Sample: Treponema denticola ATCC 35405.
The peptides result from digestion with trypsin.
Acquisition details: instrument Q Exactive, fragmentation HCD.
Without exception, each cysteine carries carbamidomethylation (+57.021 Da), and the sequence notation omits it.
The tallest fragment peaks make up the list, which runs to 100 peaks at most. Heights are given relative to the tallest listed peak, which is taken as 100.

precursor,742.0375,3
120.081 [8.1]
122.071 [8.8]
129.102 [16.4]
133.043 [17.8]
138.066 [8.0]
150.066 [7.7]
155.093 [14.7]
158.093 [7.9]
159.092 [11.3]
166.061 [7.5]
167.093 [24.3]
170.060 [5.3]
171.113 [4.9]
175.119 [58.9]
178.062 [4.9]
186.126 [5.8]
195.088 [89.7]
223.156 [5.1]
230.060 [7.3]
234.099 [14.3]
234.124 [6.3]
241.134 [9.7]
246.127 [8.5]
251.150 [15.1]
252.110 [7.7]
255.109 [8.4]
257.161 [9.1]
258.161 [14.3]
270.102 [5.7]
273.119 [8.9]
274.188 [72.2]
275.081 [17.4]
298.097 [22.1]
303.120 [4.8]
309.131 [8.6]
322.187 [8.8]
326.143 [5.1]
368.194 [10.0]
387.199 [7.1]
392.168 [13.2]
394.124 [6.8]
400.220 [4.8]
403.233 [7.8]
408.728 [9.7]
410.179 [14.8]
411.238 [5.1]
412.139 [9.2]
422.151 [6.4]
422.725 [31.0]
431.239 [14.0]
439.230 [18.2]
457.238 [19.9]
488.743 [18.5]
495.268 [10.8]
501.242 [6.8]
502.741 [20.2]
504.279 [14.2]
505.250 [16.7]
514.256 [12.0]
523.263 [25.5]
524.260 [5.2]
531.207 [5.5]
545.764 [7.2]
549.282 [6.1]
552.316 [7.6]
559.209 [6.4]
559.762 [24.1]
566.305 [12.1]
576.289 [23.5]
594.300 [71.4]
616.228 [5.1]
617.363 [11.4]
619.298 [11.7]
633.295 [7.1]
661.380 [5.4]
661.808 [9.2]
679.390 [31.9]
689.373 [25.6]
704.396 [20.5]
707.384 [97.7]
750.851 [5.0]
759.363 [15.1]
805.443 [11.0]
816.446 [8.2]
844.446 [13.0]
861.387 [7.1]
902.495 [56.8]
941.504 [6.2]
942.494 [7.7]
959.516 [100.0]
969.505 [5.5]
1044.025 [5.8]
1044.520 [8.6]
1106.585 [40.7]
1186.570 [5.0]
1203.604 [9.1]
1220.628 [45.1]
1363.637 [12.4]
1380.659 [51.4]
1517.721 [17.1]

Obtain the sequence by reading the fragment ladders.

The precursor has m/z 742.0375 and charge 3+, which gives a neutral mass of 2223.091 Da.

The y series goes from the C-terminus, and its starting value is water plus a proton (19.018):
y1 175.119: +156.101 = R
y2 274.188: +99.069 = V
y3 403.233: +129.045 = E
y4 504.279: +101.046 = T
y5 617.363: +113.084 = L/I
y6 704.396: +87.033 = S
y7 805.443: +101.047 = T
y8 902.495: +97.052 = P
y9 959.516: +57.021 = G
y10 1106.585: +147.069 = F
y11 1220.628: +114.043 = N
y12 1380.659: +160.031 = C(+57.02)
y13 1517.721: +137.062 = H
Gap from the last y ion to MH+: 706.38 = an open gap

In the b series, reading runs from the N-terminus and begins at a proton (1.007):
b2 195.088: +194.081 = a mass that would fit G + H
b3 252.110: +57.022 = G
b4 309.131: +57.021 = G
b5 410.179: +101.048 = T
b6 523.263: +113.084 = L/I
b7 594.300: +71.037 = A
b8 707.384: +113.084 = L/I
b9 844.446: +137.062 = H

Putting the steps together: [gap 194.081]GGTLALHCNFGPTSLTEVR. This is not a full sequence. Each L may be isoleucine.

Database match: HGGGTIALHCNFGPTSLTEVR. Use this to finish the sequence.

The gap of 194.081 is HG, calculated 194.080.
The peptide's calculated mass is 2223.085 Da.

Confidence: 99%
Matched peaks:
ion	m/z
y9	959.516
b8	707.384
b2	195.088
y2	274.188
b7	594.300
y1	175.119
y8	902.495
y12	1380.659
y11	1220.628
y10	1106.585
a8	679.390
b9++	422.725
b8-H2O	689.373
b6	523.263
a2	167.093
b11++	559.762
b7-H2O	576.289
int HC	298.097
y6	704.396
b10++	502.741
immonium C(cam)	133.043
int CN	275.081
y13	1517.721
b6-H2O	505.250
y13++	759.363
int LH	251.150
b5	410.179
b3-H2O	234.099
y4	504.279
b5-H2O	392.168
b9	844.446
y12-NH3	1363.637
a7	566.305
y5	617.363
y7	805.443
a6	495.268
b13++	661.808
int HCN	412.139
y11-NH3	1203.604
y2-NH3	257.161
int GGGT	273.119
int ALH	322.187
b4	309.131
y20++ M+1	1044.520
a9	816.446
immonium F	120.081
y1-NH3	158.093
y3	403.233
y9-NH3	942.494
b3	252.110
b12++	633.295
int HCNF	559.209
int CNF	422.151
y9-H2O	941.504
y20++	1044.025
int HC-CO	270.102
int LH-CO	223.156
y13-NH3++	750.851